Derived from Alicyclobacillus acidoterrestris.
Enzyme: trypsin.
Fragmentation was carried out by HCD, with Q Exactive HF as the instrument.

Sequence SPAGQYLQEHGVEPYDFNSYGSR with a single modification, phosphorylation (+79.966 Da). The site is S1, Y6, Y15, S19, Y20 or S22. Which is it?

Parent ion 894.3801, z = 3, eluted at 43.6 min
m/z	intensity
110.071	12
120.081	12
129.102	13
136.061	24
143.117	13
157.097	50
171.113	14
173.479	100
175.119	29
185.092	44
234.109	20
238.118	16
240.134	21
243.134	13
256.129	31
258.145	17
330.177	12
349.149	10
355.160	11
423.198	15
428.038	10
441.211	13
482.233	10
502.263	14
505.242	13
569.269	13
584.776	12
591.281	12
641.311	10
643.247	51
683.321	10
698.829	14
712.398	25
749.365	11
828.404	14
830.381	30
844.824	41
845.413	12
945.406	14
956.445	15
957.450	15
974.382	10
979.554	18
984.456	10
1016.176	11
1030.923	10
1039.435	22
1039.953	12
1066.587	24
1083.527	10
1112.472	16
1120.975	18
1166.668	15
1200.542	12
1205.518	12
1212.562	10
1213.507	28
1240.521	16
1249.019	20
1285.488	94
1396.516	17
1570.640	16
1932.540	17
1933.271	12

Evidence: y5 at 569.269, y7 at 830.381 and y8 at 945.406. Fits Y15. Does not fit S19. Evidence: y5 at 569.269, y7 at 830.381 and y8 at 945.406. Fits Y15. Does not fit Y20. With the modification on Y15 there is a fit to y5 at 569.269, y7 at 830.381 and y8 at 945.406; with it on S22 there is not. site: Y15 | peptide: SPAGQYLQEHGVEPY[+79.9663]DFNSYGSR.

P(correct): 99%
Peaks accounted for:
* 110.071 = imm H
* 120.081 = imm F
* 157.097 = a2
* 175.119 = y1
* 185.092 = b2
* 238.118 = b3-H2O
* 256.129 = b3
* 349.149 = int GQY
* 423.198 = b5-H2O
* 441.211 = b5
* 482.233 = y4
* 569.269 = y5
* 584.776 = b11^2
* 643.247 = y10^2
* 698.829 = b13^2
* 830.381 = y7
* 845.413 = b8
* 945.406 = y8
* 956.445 = b9-H2O
* 957.450 = b9-H2O+i
* 974.382 = y16-NH3^2
* 1030.923 = y17-NH3^2
* 1039.435 = y17^2
* 1120.975 = y18^2
* 1213.507 = y20^2
* 1240.521 = y21-NH3^2
* 1249.019 = y21^2
* 1285.488 = y10
* 1396.516 = y11-H2O
* 1570.640 = y13